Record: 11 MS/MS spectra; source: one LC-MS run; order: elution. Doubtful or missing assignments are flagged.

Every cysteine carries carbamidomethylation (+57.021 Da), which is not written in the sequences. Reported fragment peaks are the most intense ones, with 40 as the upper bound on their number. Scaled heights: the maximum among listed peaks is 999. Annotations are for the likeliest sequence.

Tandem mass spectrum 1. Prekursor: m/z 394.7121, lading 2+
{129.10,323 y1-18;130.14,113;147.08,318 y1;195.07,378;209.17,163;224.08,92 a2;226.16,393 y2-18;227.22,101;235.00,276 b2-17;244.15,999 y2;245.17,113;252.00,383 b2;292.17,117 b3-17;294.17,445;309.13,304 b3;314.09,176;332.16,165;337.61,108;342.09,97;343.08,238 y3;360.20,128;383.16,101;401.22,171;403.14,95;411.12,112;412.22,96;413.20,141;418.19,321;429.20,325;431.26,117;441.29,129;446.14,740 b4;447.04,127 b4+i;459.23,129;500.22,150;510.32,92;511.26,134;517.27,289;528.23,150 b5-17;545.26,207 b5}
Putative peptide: NHGHVPK - confident, 99%

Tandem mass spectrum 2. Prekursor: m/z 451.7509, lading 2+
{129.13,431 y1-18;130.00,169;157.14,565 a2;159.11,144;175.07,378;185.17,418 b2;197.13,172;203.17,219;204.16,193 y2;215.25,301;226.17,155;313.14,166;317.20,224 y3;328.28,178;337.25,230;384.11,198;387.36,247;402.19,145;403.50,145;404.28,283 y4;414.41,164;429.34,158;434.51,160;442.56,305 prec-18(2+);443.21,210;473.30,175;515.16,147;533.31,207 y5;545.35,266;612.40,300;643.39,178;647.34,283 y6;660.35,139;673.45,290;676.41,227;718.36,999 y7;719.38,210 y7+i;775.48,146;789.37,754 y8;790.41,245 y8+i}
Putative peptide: LAANESLGK - confident, 99%

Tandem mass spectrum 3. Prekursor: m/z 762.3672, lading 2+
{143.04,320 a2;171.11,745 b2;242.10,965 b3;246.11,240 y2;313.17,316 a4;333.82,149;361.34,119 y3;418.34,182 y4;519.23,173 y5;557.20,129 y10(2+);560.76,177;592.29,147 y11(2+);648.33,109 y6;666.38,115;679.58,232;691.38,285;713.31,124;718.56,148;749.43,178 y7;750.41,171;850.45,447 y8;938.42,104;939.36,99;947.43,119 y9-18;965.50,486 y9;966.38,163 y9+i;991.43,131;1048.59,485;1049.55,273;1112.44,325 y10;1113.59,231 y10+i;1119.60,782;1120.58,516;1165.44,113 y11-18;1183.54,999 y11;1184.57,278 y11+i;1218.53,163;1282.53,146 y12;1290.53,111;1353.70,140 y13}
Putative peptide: AVAVAM[Oxidation]DTTETGDVK - confident, 99%

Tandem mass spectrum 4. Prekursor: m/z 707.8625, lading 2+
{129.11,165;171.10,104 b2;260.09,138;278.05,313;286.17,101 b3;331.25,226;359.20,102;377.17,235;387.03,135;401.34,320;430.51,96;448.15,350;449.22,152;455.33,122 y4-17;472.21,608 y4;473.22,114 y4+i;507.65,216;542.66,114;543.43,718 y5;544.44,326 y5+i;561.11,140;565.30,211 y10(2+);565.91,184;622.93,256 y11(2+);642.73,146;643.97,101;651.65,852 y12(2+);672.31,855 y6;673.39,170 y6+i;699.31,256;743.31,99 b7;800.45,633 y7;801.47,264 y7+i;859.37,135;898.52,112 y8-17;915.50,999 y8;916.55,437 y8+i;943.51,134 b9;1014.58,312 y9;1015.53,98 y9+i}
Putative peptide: IGDDVDKEAPLSR - confident, 99%

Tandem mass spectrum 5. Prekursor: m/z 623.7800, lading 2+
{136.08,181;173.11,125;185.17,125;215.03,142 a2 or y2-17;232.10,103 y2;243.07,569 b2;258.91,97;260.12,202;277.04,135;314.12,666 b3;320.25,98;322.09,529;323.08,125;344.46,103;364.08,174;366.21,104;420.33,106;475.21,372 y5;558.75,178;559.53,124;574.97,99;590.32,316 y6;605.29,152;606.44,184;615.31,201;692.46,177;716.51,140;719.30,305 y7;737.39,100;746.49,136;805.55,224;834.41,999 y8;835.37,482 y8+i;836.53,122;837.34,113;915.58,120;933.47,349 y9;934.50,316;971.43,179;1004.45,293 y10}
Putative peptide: [Acetyl]-AEAVDEDSGVGR - confident, 99%

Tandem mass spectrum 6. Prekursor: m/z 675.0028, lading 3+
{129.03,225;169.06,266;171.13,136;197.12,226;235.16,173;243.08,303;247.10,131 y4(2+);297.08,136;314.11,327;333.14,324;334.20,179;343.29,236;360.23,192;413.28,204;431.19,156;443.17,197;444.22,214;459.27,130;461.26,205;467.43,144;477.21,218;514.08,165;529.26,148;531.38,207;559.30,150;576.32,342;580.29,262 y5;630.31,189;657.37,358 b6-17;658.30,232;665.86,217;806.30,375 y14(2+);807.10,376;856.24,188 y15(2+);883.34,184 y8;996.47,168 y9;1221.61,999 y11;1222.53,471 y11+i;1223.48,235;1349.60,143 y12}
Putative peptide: NTPVYVKPQITSDSGTCR - probable, 90%

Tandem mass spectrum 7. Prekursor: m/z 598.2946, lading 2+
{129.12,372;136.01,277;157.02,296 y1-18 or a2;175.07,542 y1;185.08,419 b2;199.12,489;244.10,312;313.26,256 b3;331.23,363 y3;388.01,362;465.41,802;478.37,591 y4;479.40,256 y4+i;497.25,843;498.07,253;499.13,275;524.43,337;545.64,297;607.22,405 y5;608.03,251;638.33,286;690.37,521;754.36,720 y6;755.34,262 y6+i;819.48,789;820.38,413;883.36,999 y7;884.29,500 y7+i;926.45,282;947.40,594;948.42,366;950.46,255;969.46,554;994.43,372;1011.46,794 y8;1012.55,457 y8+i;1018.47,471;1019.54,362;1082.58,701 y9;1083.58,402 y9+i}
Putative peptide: IAQEM[Oxidation]EFGVR - confident, 99%

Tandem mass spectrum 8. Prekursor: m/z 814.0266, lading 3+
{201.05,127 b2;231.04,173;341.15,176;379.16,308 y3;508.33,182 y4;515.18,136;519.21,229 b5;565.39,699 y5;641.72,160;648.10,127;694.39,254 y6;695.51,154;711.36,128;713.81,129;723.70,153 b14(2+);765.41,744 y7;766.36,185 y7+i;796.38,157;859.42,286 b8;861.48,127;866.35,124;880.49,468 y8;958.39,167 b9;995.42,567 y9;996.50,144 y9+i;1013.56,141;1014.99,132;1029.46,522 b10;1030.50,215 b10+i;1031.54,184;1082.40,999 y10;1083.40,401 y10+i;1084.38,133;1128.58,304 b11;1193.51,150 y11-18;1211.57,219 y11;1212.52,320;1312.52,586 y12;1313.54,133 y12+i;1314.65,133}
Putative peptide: ISGNM[Oxidation]PNEVAVTESDDAEGEGFR - confident, 99%

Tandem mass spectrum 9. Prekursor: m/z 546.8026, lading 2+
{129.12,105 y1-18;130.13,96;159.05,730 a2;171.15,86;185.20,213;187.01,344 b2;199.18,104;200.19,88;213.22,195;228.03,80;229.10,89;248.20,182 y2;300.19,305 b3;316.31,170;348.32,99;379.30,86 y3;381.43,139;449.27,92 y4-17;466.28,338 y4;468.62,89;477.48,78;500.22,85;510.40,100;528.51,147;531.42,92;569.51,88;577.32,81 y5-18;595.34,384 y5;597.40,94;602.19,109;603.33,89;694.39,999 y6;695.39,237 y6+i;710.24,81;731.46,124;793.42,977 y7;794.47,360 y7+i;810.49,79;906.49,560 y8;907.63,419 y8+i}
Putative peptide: SVIVVESMTK - confident, 99%

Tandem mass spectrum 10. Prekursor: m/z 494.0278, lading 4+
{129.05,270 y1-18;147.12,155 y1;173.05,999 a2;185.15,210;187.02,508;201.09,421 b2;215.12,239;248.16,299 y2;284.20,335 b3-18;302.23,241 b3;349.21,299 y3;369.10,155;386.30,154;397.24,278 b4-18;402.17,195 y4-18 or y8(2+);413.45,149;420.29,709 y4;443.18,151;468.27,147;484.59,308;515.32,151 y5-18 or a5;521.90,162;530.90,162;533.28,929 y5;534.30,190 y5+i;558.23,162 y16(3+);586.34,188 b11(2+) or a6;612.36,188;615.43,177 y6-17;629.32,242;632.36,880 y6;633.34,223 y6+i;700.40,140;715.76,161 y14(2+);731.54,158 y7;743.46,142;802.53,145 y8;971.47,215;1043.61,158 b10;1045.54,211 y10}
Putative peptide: TVTIQAADKDQAVVLATTK - confident, 99%

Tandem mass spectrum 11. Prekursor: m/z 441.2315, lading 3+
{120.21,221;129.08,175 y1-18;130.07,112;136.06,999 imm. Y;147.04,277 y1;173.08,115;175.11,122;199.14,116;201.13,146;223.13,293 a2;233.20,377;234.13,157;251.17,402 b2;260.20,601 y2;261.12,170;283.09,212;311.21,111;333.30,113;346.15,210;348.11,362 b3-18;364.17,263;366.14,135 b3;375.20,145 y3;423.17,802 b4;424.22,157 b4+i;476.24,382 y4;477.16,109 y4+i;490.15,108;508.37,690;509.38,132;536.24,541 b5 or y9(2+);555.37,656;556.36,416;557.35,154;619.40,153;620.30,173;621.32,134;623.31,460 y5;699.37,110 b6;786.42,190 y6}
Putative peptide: HLDGLYFTDLK - possible, 50%; or HLDGIYFTDLK - possible, 50%
I/L variants: identical fragment masses.

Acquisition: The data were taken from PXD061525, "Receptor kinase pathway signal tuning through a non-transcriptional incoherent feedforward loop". The material is from Arabidopsis thaliana. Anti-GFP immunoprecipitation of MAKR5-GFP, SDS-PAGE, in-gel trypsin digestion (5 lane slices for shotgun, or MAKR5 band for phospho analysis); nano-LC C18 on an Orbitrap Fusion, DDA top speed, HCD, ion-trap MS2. Experimental condition: treatment: CLE45 peptide; material: roots; dose: 20 nM; time: 3 h treatment; extract: anti-GFP immunoprecipitate, gel lane 15-250 kDa. Proteins were digested with trypsin. The experiment used Orbitrap Fusion as its mass spectrometer. The fragment scans are low resolution (about ±0.5 m/z).